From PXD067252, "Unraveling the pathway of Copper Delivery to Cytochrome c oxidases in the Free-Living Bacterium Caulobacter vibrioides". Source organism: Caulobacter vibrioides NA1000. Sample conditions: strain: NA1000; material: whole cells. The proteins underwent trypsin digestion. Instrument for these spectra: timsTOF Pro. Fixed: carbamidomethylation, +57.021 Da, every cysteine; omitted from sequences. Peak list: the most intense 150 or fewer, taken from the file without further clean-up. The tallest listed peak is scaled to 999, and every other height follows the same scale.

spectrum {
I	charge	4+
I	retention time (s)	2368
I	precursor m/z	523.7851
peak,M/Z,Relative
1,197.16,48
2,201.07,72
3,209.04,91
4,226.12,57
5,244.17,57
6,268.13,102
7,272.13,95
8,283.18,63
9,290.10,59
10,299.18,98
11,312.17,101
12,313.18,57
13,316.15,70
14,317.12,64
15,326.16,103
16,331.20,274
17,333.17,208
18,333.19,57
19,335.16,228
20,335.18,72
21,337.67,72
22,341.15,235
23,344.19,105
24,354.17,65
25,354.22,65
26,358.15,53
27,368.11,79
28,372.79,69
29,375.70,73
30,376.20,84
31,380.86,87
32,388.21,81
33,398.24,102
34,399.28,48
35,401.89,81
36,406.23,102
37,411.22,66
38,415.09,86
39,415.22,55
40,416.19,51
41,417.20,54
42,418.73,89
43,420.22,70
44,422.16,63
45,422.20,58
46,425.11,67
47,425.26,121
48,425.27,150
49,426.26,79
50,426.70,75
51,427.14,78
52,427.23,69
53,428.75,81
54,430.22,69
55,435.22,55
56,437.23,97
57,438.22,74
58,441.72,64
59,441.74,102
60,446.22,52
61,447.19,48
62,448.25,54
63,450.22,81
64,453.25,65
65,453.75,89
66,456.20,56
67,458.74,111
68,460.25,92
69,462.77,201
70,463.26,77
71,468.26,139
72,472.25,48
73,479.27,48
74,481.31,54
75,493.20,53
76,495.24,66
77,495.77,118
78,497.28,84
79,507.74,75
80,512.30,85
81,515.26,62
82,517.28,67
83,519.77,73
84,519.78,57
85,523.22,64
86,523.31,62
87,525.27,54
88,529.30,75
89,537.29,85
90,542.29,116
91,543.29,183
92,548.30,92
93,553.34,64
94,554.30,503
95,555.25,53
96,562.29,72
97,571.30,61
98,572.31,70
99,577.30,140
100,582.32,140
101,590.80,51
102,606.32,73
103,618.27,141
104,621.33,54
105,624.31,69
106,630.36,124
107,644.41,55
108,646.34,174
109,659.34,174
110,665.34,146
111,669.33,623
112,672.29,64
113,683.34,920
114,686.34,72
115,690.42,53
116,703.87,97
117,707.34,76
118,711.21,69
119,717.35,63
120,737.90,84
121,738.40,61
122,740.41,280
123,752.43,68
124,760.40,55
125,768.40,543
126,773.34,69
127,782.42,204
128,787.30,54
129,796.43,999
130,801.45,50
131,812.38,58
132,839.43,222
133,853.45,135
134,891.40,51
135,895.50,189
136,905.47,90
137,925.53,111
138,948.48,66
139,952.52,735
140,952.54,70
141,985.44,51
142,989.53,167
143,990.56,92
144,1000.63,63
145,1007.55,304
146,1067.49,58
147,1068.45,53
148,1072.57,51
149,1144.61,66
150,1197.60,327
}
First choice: RKPDGDVLAMNVIEEIHR - 0.90
Modified residues: none
Share of listed intensity explained: 38%
Cleavages seen: 12 of 17
Protein match: Fructose-1,6-bisphosphate aldolase (CCNA_03360, A0A0H3CBD8)
Residues: 205-222
Measured neutral mass: 2091.111 Da
Assignments:
| m/z | ion |
|---|---|
| 299.18 | y7+++ |
| 312.17 | y2 |
| 317.12 | int(AMN) |
| 326.16 | b6-H2O++ |
| 333.17 | y5-H2O++ |
| 375.70 | b7-H2O++ |
| 376.20 | b7-NH3++ |
| 380.86 | y9+++ |
| 416.19 | int(AMNV) |
| 425.26 | y3 |
| 448.25 | y7++ |
| 468.26 | b9-NH3++ |
| 479.27 | b4-H2O |
| 497.28 | b4 |
| 542.29 | b10++ |
| 554.30 | b5 |
| 562.29 | y9-NH3++ |
| 590.80 | b11-NH3++ |
| 606.32 | y10++ |
| 665.34 | y5-H2O |
| 669.33 | b6 |
| 683.34 | y5 |
| 703.87 | y12-NH3++ |
| 768.40 | b7 |
| 796.43 | y6 |
| 895.50 | y7 |
| 952.52 | b9 |
| 1197.60 | b11 |